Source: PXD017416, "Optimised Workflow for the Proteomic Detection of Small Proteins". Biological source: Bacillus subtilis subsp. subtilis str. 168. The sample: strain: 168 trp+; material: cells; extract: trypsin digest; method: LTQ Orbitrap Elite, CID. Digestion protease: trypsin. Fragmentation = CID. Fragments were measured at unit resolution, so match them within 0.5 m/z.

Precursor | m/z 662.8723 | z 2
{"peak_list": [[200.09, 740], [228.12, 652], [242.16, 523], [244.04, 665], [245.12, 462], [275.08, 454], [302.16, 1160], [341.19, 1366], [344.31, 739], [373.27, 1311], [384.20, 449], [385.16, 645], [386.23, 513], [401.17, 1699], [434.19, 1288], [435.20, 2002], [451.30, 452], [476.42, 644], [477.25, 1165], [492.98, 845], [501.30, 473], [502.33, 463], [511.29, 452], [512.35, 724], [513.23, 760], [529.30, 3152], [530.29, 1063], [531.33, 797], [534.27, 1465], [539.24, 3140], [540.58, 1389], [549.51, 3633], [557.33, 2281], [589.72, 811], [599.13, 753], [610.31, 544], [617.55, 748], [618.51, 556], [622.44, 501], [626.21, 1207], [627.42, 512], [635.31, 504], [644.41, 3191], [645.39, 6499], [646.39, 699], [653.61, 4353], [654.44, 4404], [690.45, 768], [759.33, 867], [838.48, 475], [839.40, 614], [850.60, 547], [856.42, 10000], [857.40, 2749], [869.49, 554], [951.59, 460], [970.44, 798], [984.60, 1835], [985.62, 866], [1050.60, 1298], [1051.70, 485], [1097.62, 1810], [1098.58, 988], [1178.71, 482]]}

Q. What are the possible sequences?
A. NILKPHFAEQK
Assignment confidence: 0.99
Could also be: none

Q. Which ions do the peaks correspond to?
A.
- y2 +QK, 275.08
- y5 +FAE, 622.44
- y6 +H, 759.33
- y7 +P, 856.42
- y8 +K, 984.60
- y8^2+, 492.98
- y9 +L, 1097.62
- y9^2+, 549.51
- b2 +NI, 228.12
- b3 +L, 341.19
- b7, 850.60
- b9 +AE, 1050.60
- b10 +Q, 1178.71
- y7-H2O, 838.48
- y7-NH3, 839.40
- b4-H2O, 451.30
- a2, 200.09
- precursor-H2O^2+, 653.61
- y7 isotope, 857.40
- y8 isotope, 985.62
- b9 isotope, 1051.70
- y9 isotope, 1098.58

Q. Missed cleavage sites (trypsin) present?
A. There are none.

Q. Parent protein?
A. L-lactate dehydrogenase (ldh, P13714), residues 308 to 318.

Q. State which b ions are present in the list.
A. b2, b3, b7, b9 and b10.

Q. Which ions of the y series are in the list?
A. y2, y5, y6, y7, y8 and y9.